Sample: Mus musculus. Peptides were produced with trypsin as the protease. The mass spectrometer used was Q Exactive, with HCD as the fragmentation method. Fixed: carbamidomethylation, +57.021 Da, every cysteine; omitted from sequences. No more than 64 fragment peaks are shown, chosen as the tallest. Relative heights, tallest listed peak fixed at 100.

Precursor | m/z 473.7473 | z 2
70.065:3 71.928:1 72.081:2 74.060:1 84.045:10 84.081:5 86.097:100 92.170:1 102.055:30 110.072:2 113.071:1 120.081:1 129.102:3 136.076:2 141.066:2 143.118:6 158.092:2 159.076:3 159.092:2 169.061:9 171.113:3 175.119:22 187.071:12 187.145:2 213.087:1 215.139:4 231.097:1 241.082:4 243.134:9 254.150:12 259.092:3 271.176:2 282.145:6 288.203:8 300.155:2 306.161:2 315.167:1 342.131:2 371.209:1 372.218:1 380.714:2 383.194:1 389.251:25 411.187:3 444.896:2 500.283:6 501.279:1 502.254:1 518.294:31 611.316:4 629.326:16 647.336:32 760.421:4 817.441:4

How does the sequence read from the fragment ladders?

The neutral mass is 945.480 Da for the 2+ precursor at m/z 473.7473.

y ladder, read from the C-terminal end, beginning with water plus a proton (19.018):
y1 175.119: +156.101 = R
y2 288.203: +113.084 = L/I
y3 389.251: +101.048 = T
y4 518.294: +129.043 = E
y5 647.336: +129.042 = E
y6 760.421: +113.085 = L/I
y7 817.441: +57.020 = G
From the last y ion to the intact peptide (MH+): 129.05 = E

The b series is read from the N-terminus and starts from a proton (1.007):
b 187.071: +186.064 = tentatively W, or A + D, or E + G, order unknown
b 300.155: +113.084 = L/I

Peptide matched to the spectrum: EGLEETLR, computed mass 945.477 Da. The steps do not tell L from I, so the letters chosen there are not shown by the ladders.

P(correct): 99%
Assignments: 86.097 imm(L/I); 647.336 y5; 518.294 y4; 102.055 a1; 389.251 y3; 175.119 y1; 629.326 y5-H2O; 187.071 b2; 84.045 imm(E-H2O); 169.061 b2-H2O; 243.134 internal-LE; 288.203 y2; 282.145 b3-H2O; 143.118 internal-GL-CO; 500.283 y4-H2O; 215.139 internal-TL; 241.082 internal-EE-H2O; 817.441 y7; 760.421 y6; 411.187 b4-H2O; 259.092 internal-EE; 171.113 internal-GL; 159.076 a2; 187.145 internal-TL-CO; 300.155 b3; 158.092 y1-NH3; 271.176 y2-NH3; 380.714 y6++; 74.060 imm(T); 213.087 internal-ET-H2O; 231.097 internal-ET; 315.167 y5-H2O++